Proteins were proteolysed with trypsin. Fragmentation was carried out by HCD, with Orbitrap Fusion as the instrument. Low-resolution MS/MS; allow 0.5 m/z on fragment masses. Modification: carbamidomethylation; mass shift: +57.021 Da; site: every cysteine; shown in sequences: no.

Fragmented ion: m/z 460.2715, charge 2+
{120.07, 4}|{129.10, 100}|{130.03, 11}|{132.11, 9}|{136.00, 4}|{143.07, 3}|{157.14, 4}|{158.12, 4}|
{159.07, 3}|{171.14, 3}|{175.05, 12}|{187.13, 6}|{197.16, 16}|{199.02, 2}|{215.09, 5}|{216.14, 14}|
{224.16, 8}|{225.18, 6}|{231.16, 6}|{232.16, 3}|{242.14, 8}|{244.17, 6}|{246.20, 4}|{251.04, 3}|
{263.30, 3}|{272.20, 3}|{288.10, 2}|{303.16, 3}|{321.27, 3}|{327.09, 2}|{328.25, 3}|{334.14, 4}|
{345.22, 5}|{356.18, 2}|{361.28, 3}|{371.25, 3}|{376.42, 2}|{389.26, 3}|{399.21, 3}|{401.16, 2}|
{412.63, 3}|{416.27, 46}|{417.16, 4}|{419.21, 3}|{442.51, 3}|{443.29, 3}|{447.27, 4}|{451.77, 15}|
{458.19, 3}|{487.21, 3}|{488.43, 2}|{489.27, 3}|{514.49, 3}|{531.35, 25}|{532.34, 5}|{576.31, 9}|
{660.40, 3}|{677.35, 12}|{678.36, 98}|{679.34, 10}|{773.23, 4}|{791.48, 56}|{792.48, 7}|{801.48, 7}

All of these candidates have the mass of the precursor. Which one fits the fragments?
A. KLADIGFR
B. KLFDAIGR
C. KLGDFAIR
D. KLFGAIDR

B, sequence KLFDAIGR. b and y ions with a match: 6 for A, 10 for B, 5 for C and 6 for D.

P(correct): 0.99
Fragment assignments:
mz,ion
175.05,y_1
232.16,y_2
345.22,y_3
416.27,y_4
531.35,y_5
678.36,y_6
791.48,y_7
242.14,b_2
389.26,b_3
157.14,y_1-H2O
158.12,y_1-NH3
215.09,y_2-NH3
399.21,y_4-NH3
224.16,b_2-H2O
371.25,b_3-H2O
487.21,b_4-NH3
361.28,a_3
120.07,imm F
417.16,y_4 13C
532.34,y_5 13C
679.34,y_6 13C
792.48,y_7 13C